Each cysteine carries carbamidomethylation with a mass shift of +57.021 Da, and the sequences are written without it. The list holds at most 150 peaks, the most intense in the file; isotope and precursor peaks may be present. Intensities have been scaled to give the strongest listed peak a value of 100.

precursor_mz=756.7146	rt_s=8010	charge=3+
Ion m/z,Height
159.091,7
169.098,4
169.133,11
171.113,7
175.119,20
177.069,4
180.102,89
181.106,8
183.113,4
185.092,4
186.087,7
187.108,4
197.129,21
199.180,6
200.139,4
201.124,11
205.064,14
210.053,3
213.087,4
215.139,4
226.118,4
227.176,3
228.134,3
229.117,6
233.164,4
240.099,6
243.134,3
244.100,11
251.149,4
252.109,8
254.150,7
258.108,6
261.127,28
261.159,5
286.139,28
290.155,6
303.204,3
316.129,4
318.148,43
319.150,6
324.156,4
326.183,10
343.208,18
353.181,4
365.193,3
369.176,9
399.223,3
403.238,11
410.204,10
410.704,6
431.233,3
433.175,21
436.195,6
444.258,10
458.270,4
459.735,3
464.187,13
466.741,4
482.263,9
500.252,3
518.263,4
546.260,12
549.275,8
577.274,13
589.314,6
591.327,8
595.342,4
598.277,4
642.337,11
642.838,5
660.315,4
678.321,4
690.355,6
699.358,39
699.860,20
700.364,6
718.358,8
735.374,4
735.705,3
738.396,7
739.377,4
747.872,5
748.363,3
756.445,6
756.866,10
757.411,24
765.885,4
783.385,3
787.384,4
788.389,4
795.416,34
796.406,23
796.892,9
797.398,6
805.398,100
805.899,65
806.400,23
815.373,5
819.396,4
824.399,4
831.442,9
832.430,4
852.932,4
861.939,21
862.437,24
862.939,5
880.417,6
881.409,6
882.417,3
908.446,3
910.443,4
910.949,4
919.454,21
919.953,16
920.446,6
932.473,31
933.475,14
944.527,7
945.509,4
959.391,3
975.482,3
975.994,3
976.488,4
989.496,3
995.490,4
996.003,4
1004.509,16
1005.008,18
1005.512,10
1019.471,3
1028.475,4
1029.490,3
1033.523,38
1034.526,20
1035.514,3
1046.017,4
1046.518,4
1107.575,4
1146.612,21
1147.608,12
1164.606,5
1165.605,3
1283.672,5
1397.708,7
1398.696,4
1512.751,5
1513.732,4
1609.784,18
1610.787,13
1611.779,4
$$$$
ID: IM[+15.9949]GLDLPDGGHLTHGFFTPAR, confident
Mods: oxidation on M2
Elemental formula: C102H154N28O29S
Theoretical neutral mass: 2267.1157 Da
Mass error: +2.8 ppm
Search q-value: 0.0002
Observed mass: 2267.122 Da
Order not shown by the fragments: I1-M2, P19-A20
Marked peaks:
ion	m/z
int(PA)	169.10
int(GL)	171.11
y1	175.12
int(M[+15.9949]G-CO)	177.07
int(PD-CO)	185.09
b2-CH4SO	197.13
int(LD-CO)	201.12
int(M[+15.9949]G)	205.06
int(PD)	213.09
int(LT)	215.14
int(LD)	229.12
int(HL)	251.15
int(GGH)	252.11
b3-CH4SO	254.15
b2	261.13
int(GLD)	286.14
a3	290.16
b3	318.15
b3 13C	319.15
y3-NH3	326.18
y3	343.21
int(GGHL)	365.19
int(GLDL)	399.22
a4	403.24
b4	431.23
int(M[+15.9949]GLD)	433.18
y4	444.26
int(PDGGH)	464.19
y8²⁺	466.74
b5-CH4SO	482.26
a5	518.26
b5	546.26
int(PDGGHL)	577.27
y5	591.33
b6-CH4SO	595.34
y11²⁺	642.34
y11²⁺ 13C	642.84
y13-H2O²⁺	690.36
y13²⁺	699.36
y13²⁺ 13C	699.86
y13²⁺ 13C2	700.36
y6	738.40
y14-H2O²⁺	747.87
y14-NH3²⁺	748.36
y7	795.42
y15-NH3²⁺	796.89
y15-NH3²⁺ 13C	797.40
y15²⁺	805.40
y15²⁺ 13C	805.90
y15²⁺ 13C2	806.40
y16-H2O²⁺	852.93
y16²⁺	861.94
y16²⁺ 13C	862.44
y16²⁺ 13C2	862.94
b9-H2O	910.44
y17²⁺	919.45
y17²⁺ 13C	919.95
y8	932.47
y8 13C	933.48
y19-H2O²⁺	995.49
y19²⁺	1004.51
y19²⁺ 13C	1005.01
y19²⁺ 13C2	1005.51
y9	1033.52
y9 13C	1034.53
y10	1146.61
y10 13C	1147.61
y11	1283.67
y13	1397.71
y14	1512.75
y15	1609.78
y15 13C	1610.79
y15 13C2	1611.78

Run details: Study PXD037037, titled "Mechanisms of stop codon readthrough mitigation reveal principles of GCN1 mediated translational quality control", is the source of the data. Species listed for the study: Caenorhabditis elegans and Homo sapiens. Digestion protease: trypsin. Peptides were fragmented with HCD and the spectra were recorded on Q Exactive HF.